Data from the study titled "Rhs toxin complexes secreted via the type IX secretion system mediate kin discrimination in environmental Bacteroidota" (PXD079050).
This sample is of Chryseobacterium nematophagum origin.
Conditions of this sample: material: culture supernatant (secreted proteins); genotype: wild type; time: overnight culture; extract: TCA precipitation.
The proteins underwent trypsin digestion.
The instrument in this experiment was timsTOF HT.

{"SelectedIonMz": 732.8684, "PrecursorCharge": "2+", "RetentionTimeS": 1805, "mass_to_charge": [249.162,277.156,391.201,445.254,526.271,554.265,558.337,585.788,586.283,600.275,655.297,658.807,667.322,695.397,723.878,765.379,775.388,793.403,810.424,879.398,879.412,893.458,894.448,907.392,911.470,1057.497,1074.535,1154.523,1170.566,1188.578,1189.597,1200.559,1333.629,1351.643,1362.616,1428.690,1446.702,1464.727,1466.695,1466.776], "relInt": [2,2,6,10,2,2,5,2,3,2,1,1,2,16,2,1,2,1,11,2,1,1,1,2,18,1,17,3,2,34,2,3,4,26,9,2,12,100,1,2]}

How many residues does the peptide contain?
Length: 12 residues.

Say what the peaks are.
y4 445.254, y5 +L 558.337, y6 +H 695.397, y7 +D 810.424, y8 +T 911.470, y9 +Y 1074.535, y10 +N 1188.578, y11 +Y 1351.643, b2 +IY 277.156, b3 +N 391.201, b4 +Y 554.265, b7 +TDH 907.392, y7-NH3 793.403, y8-H2O 893.458, y8-NH3 894.448, y9-NH3 1057.497, y10-H2O 1170.566, y10-H2O^2 585.788, y10-NH3^2 586.283, y11-H2O 1333.629, y11-H2O^2 667.322, a2 249.162, a4 526.271, a7 879.398, prec 1464.727

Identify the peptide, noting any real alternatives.
IYNYTDHLGNVR
Certainty: 99%
Other possibilities: none in contention

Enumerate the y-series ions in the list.
y4, y5, y6, y7, y8, y9, y10 and y11.

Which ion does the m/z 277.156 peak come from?
What appears at m/z 277.156 is b2, namely the first 2 residues (IY), charge 1+.